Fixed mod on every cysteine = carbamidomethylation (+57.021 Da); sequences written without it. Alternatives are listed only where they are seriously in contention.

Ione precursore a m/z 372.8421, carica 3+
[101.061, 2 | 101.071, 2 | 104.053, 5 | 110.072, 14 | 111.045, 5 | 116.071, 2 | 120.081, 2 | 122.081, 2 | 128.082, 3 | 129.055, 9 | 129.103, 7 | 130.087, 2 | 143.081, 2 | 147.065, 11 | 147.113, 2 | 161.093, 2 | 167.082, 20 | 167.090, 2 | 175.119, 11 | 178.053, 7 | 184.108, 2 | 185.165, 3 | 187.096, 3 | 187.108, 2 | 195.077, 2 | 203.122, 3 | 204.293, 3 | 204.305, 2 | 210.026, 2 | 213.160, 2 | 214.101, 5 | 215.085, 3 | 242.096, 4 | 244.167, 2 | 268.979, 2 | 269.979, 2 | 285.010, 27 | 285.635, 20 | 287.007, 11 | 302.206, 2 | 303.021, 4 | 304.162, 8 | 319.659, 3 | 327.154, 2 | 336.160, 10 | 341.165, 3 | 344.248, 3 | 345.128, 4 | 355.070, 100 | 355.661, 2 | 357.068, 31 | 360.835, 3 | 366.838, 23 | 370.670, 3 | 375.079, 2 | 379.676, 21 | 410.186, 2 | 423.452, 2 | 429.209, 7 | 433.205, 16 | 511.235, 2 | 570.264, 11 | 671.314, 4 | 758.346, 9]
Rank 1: QMVSTHEER [very high]
Chemical formula: C44H73N15O17S | Matched intensity: 35% | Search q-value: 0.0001 | Source protein: CWF19-like protein 2 (CWF19L2, Q2TBE0) | Taxon: Homo sapiens | Precursor neutral mass: 1115.504 Da | Order taken from the database: Q1-M2
Fragment ions: y1 +R (175.119) | y2 +E (304.162) | y3 +E (433.205) | y4 +H (570.264) | y4++ (285.635) | y5 +T (671.314) | y5++ (336.160) | y6 +S (758.346) | y6++ (379.676) | y7++ +V (429.209) | y5-H2O++ (327.154) | y6-H2O++ (370.670) | b2-H2O (242.096) | b3-H2O (341.165) | a1 (101.071) | precursor-H2O+++ (366.838) | M immonium (104.053) | H immonium (110.072)

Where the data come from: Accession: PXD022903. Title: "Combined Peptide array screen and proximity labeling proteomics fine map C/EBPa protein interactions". Source species: Homo sapiens. Recorded for this sample: strain: NB4; material: cells; extract: neutravidin pulldown of biotinylated proteins; method: BioID, label-free DDA, Q Exactive HF-X. The proteins had been digested by trypsin. Peptide fragmentation: HCD.